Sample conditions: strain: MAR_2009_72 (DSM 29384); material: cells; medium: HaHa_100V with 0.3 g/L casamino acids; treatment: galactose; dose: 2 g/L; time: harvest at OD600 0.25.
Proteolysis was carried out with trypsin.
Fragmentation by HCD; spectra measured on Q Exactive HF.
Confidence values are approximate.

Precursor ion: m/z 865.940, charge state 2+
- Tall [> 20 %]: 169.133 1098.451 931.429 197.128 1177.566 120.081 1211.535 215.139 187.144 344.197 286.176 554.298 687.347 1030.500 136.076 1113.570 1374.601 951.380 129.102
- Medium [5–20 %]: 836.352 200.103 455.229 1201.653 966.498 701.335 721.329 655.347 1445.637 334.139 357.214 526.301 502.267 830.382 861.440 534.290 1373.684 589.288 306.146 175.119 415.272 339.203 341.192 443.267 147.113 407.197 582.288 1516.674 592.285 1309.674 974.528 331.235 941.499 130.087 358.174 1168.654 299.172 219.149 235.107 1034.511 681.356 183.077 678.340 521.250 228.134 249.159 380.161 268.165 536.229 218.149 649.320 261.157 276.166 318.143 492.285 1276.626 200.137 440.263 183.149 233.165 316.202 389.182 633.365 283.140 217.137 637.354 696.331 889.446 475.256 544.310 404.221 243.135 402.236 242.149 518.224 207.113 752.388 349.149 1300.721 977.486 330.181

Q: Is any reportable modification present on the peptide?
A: Yes. Modification list: cyclisation to pyroglutamate on the N-terminus and oxidation on M11.

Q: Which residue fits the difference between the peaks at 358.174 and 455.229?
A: The gap comes to 97.055. The residue that fits is proline (P), residue mass 97.053.

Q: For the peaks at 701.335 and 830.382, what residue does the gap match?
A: gap=129.047; residue=glutamate (E); residue mass=129.043

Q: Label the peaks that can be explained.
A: [(147.113, "y1 +K"), (341.192, "y3 +GH"), (440.263, "y4 +V"), (701.335, "y6 +NM(ox)"), (830.382, "y7 +E"), (931.429, "y8 +T"), (1030.500, "y9 +V"), (1177.566, "y10 +F"), (589.288, "y10^2"), (1276.626, "y11 +V"), (1373.684, "y12 +P"), (687.347, "y12^2"), (358.174, "b3 +(pyro)-QFV"), (455.229, "b4 +P"), (554.298, "b5 +V"), (129.102, "y1-H2O"), (130.087, "y1-NH3"), (966.498, "y9-CH4SO"), (1113.570, "y10-CH4SO"), (655.347, "y12-CH4SO^2"), (678.340, "y12-H2O^2"), (330.181, "a3"), (526.301, "a5"), (344.197, "internal-FVP"), (443.267, "internal-FVPV"), (544.310, "internal-PVFVT"), (120.081, "imm. F")]

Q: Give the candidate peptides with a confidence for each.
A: (pyro)-QFVPVFVTENM(ox)VGHK
Estimated confidence: 90%